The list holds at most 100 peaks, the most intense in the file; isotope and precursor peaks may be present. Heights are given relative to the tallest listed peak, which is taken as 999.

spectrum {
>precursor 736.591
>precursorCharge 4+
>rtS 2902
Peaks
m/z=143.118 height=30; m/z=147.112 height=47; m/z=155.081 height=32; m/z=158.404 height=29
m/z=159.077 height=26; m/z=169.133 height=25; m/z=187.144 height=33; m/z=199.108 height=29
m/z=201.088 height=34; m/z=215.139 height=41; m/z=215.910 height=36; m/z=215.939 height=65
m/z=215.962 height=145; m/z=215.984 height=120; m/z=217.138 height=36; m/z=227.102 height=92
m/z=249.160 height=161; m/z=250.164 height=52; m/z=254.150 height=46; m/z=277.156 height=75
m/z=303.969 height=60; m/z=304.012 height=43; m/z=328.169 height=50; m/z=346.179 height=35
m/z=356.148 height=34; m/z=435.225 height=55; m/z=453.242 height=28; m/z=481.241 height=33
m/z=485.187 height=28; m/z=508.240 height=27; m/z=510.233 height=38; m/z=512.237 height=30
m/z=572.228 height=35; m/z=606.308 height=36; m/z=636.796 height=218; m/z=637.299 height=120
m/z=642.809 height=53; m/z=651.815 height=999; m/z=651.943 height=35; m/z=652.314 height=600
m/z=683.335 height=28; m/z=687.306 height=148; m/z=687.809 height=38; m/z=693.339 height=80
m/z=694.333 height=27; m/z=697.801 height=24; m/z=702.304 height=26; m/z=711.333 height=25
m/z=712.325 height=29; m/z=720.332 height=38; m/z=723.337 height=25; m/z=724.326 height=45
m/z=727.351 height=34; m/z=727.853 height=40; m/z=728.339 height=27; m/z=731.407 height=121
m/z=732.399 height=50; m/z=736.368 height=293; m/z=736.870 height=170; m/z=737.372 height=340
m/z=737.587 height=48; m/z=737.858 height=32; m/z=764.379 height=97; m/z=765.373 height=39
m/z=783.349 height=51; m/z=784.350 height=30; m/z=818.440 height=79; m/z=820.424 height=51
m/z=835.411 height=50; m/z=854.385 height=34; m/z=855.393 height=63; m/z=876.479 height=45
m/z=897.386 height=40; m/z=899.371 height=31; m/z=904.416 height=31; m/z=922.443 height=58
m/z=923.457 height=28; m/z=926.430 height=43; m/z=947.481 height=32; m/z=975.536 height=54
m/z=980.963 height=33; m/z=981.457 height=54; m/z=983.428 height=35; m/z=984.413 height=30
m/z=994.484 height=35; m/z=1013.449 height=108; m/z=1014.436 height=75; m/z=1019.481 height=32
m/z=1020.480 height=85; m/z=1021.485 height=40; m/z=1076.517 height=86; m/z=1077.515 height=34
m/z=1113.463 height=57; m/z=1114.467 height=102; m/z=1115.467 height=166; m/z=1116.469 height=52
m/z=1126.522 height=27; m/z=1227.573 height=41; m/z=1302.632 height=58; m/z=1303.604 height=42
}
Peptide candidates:
1) EAPVEGEAAEPGSPTAAEGEAASAASSTSSPK	90%
Calculated mass: 2942.3265 Da
Matched intensity: 9%
Protein's organism: Bos taurus
Observed mass: 2942.335 Da
Order not shown by the fragments: E1-A2, P3-A8, P11-A22, S27-P31
Fragment annotation:
764.379 → y8
693.339 → y7
922.443 → y10
981.457 → y22^2+i
783.349 → b8
835.411 → y9
147.112 → y1
606.308 → y6
983.428 → b10
201.088 → b2
854.385 → b9
980.963 → y22^2
784.350 → b8+i
508.240 → b5-H2O

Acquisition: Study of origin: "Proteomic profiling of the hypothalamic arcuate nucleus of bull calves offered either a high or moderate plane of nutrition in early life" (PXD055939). The sample was prepared from Bos taurus. The sample: material: hypothalamic arcuate nucleus. Protease: trypsin. How were the spectra acquired? On Q Exactive HF, using HCD.